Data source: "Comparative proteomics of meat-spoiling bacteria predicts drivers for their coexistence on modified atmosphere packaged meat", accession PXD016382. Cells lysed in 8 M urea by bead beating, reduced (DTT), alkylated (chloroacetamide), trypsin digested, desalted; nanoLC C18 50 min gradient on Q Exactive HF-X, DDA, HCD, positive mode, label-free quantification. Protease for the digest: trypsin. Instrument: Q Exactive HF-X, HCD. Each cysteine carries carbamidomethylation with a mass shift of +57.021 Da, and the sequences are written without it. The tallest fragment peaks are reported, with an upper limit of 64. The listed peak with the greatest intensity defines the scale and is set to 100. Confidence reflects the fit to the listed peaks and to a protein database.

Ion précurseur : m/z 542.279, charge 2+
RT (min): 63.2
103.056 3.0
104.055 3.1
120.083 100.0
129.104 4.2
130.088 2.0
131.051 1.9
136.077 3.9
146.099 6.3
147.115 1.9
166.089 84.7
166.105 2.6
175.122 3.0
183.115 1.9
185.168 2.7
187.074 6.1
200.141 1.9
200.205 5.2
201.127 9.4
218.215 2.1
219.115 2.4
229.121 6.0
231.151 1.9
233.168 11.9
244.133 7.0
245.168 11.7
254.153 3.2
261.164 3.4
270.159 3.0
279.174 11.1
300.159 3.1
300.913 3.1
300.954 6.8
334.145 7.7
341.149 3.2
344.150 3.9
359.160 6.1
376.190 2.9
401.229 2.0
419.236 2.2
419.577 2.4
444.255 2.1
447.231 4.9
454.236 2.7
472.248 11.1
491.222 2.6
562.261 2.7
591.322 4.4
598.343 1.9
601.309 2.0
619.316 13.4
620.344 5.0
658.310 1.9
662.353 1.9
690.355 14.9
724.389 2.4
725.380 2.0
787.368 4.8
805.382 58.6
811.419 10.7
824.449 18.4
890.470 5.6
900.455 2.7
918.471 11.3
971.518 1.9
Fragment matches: {"immonium F": 120.083, "y1": 166.089, "int(AD)": 187.074, "int(DL-CO)": 201.127, "int(FA)": 219.115, "int(DL)": 229.121, "b2": 244.133, "y2-H2O": 261.164, "y2": 279.174, "int(ADL)": 300.159, "int(FAD)": 334.145, "b3-H2O": 341.149, "int(DDL)": 344.150, "b3": 359.160, "y3-H2O": 376.190, "y4-H2O": 447.231, "b4-H2O": 454.236, "b4": 472.248, "int(DDLF)": 491.222, "a5": 591.322, "b5-H2O": 601.309, "b5": 619.316, "b6": 690.355, "b7-H2O": 787.368, "b7": 805.382, "a8": 890.470, "b8-H2O": 900.455, "b8": 918.471}
What it could be: {"KDDLFADLF": "confident, 99%"}
Chemical formula: C51H74N10O16; Calculated monoisotopic mass: 1082.5284 Da; Matched intensity: 73%; Bonds covered: 7 of 8; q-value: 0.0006; Neutral mass: 1082.543 Da; Termini: one end was not made by the enzyme